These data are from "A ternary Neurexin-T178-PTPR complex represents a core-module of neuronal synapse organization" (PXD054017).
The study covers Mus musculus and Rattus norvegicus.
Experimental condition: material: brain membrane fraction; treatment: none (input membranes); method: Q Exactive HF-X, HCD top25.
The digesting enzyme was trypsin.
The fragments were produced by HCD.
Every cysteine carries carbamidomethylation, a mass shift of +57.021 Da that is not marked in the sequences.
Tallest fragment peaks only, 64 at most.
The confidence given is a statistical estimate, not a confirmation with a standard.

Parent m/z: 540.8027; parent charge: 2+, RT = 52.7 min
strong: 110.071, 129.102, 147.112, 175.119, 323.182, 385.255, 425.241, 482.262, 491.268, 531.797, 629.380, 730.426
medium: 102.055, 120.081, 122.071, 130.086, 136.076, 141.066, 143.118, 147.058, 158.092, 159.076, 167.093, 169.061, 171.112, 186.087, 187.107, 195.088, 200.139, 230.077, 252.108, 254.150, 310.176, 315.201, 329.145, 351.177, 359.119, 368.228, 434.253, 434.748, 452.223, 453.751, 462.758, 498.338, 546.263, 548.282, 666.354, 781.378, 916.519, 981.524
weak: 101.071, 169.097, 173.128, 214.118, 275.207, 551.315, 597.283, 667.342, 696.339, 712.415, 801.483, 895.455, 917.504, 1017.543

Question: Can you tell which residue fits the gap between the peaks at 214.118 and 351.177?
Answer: The gap is 137.059, which matches histidine (H), residue mass 137.059.

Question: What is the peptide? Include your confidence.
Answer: VGGHTMLPIR, 99%

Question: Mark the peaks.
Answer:
110.07 imm(H)
129.10 a2
158.09 y1-NH3
167.09 int GH-CO
175.12 y1
195.09 int GH
214.12 b3
252.11 int GGH
323.18 a4
351.18 b4
368.23 y3-NH3
385.26 y3
425.24 y7-H2O²⁺
452.22 b5
453.75 b9²⁺
462.76 y8²⁺
482.26 y9-H2O²⁺
491.27 y9²⁺
498.34 y4
531.80 parent-H2O²⁺
629.38 y5
712.42 y6-H2O
730.43 y6
981.52 y9

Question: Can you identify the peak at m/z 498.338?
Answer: Ion: y4. m/z: 498.338. Corresponds to the last 4 residues (LPIR), charge 1+.

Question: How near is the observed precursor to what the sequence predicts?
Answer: That is an error of -0.1 ppm, since the calculated m/z is 540.8028.

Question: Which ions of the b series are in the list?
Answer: b3, b4, b5 and b9.

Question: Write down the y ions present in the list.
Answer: y1, y3, y4, y5, y6, y8 and y9.